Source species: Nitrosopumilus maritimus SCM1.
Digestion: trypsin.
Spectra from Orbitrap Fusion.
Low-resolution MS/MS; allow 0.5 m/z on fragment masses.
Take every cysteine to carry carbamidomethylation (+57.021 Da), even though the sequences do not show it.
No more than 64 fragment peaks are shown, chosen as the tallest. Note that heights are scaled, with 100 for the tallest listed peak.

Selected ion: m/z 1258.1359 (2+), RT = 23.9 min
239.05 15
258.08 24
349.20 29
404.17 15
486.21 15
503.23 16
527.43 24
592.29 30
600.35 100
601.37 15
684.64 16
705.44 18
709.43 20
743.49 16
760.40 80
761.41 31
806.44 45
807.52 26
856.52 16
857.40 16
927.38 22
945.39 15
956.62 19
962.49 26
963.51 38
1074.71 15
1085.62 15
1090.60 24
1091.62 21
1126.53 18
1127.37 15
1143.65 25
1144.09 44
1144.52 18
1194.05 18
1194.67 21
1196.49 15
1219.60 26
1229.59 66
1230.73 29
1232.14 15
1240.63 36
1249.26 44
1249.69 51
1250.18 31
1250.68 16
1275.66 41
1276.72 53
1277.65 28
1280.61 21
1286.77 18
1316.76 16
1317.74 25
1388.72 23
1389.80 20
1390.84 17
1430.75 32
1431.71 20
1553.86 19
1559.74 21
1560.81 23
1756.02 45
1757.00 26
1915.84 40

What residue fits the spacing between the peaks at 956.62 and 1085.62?
Peak-to-peak difference 129.00; matches glutamate (E), residue mass 129.04.

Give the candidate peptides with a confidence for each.
KTPISTQSIENSPCLVCPVEQK (high, 99%)

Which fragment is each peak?
258.08: y2-NH3
404.17: y3
486.21: y4-NH3
503.23: y4
527.43: b5
600.35: y5
601.37: y5 isotope
760.40: y6
761.41: y6 isotope
956.62: b9
1085.62: b10
1143.65: y20 2+
1194.05: y21 2+
1229.59: y10
1230.73: y10 isotope
1249.26: precursor-H2O 2+
1286.77: b12
1316.76: y11
1430.75: y12
1431.71: y12 isotope
1559.74: y13
1560.81: y13 isotope
1756.02: b16
1757.00: b16 isotope
1915.84: b17